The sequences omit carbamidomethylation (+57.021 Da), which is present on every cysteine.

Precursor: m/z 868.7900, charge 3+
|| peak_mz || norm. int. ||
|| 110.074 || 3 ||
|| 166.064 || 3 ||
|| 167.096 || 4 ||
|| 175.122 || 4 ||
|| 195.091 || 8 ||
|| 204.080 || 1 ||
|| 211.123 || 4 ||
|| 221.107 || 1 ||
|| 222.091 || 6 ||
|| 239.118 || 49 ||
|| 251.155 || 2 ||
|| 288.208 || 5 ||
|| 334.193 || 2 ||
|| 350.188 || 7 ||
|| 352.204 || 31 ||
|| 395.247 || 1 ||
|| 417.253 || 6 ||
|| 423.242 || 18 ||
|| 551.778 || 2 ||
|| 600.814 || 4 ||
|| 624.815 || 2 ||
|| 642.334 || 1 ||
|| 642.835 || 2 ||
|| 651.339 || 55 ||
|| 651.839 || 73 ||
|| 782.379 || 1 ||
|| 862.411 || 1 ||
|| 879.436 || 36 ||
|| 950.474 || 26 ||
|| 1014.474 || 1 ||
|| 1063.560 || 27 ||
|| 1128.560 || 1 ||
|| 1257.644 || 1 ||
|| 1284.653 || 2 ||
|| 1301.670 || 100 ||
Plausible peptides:
#1 (+42.01)-DRARAHVDALRTHLAPYSDELR | 0.90
Modifications: acetylation on the N-terminus
Theoretical neutral mass: 2603.3317 Da
Cleavages seen: 9 of 21
Protein's organism: Homo sapiens
Order not shown by the fragments: D1-R11, Y17-D19
Fragment assignments:
110.07 H immonium
175.12 y1
211.12 internal TH-CO
221.11 internal TH-H2O
239.12 internal TH
251.16 internal HL
288.21 y2
334.19 internal THL-H2O
352.20 internal THL
417.25 y3
423.24 internal THLA
600.81 y10++
642.33 y11-H2O++
642.84 y11-H2O++ isotope
651.34 y11++
651.84 y11++ isotope
782.38 y6
862.41 y7-NH3
879.44 y7
950.47 y8
1063.56 y9
1284.65 y11-NH3
1301.67 y11

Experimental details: organism=Homo sapiens. Sample conditions: material: blood plasma; clinical group: obesity; extract: undepleted plasma digest. Cleaved with trypsin. Method used for fragmentation: HCD.